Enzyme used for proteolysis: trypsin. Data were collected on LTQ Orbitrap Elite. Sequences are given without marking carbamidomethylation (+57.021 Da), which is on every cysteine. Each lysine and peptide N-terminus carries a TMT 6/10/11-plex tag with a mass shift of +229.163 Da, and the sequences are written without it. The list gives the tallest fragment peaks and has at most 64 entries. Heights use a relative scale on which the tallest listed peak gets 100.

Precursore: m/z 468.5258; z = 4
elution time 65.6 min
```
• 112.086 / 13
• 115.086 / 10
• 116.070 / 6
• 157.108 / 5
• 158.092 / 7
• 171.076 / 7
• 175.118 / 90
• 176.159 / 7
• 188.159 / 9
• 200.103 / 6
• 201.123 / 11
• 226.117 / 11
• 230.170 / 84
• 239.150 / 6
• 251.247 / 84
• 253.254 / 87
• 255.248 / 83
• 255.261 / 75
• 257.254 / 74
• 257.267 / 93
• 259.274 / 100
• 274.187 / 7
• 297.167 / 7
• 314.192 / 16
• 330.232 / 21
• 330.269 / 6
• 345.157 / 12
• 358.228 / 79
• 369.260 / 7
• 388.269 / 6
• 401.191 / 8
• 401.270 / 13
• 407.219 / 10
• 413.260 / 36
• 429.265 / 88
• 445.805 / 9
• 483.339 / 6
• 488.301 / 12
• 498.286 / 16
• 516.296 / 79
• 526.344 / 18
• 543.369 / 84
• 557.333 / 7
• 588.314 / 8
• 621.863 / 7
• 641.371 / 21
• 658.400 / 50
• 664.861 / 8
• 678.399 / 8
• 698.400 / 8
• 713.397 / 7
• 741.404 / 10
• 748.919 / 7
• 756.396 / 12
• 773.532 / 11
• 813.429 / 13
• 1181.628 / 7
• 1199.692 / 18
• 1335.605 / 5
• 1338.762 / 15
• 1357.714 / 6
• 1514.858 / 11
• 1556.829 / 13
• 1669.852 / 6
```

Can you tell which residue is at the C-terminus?
That is arginine (R).

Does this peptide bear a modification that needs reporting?
No, there is none to report.

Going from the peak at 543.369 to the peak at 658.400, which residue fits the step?
The residue matching the gap of 115.031 is aspartate (D), residue mass 115.027.

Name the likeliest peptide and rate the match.
QASPQKDDLVRR 99%

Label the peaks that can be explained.
112.086  immonium R-NH3
157.108  y1-H2O
158.092  y1-NH3
175.118  y1
226.117  int PQ
230.170  cleaved tag
314.192  y2-NH3
330.232  a1
358.228  b1
369.260  int LVR
401.270  a2
413.260  y3-NH3
429.265  b2
488.301  a3
498.286  b3-H2O
516.296  b3
526.344  y4-NH3
543.369  y4
557.333  y7-NH3 2+
588.314  int KDD
641.371  y5-NH3
658.400  y5
664.861  b8 2+
678.399  y9 2+
698.400  int PQKD
713.397  y10-NH3 2+
741.404  b5
748.919  y11-NH3 2+
756.396  y6-NH3
813.429  int PQKDD
1338.762  y9-NH3

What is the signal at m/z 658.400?
At m/z 658.400 the ion is y5, which denotes the last 5 residues (DLVRR), charge 1+.

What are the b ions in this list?
b1, b2, b3, b5 and b8.

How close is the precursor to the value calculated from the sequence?
Computed m/z 468.5270, giving -2.6 ppm error.

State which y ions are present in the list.
y1, y4, y5 and y9.